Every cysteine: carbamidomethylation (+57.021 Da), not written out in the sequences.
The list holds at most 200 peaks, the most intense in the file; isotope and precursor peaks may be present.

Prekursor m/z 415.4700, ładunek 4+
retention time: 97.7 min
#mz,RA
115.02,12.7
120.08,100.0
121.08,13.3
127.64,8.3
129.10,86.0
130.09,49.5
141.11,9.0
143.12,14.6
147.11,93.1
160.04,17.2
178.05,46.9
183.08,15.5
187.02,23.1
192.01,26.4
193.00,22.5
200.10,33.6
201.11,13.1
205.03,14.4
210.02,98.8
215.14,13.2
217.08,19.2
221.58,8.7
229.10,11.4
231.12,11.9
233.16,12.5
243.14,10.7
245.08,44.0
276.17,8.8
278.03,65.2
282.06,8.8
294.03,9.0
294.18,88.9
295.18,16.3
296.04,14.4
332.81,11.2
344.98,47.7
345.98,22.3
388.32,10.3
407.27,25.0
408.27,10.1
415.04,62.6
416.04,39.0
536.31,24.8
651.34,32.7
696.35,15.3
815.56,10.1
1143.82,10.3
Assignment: AQKHPMTTLDELFK
Estimated probability: 0.90
Other possibilities: none found
Modifications: none | Precursor mass error: +0.7 ppm | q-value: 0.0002 | Protein match: pyruvate dehydrogenase (acetyl-transferring) (LtaPh_1813400, A0A640KF87) | Organism: Leishmania tarentolae
Ion assignments: F immonium (120.08); F immonium iso1 (121.08); y1-H2O (129.10); y1-NH3 (130.09); y1 (147.11); b2-NH3 (183.08); b2 (200.10); y2-H2O (276.17); y2 (294.18); y2 iso1 (295.18); y3 (407.27); y3 iso1 (408.27); y4 (536.31); y5 (651.34)

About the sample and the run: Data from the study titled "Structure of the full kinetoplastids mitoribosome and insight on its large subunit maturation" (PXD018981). Species listed for the study: Leishmania tarentolae and Trypanosoma cruzi cruzi. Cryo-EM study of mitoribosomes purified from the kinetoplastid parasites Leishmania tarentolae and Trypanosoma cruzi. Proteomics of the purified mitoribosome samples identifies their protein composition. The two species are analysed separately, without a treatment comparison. Peptides were produced with trypsin as the protease. Data acquired on Q Exactive.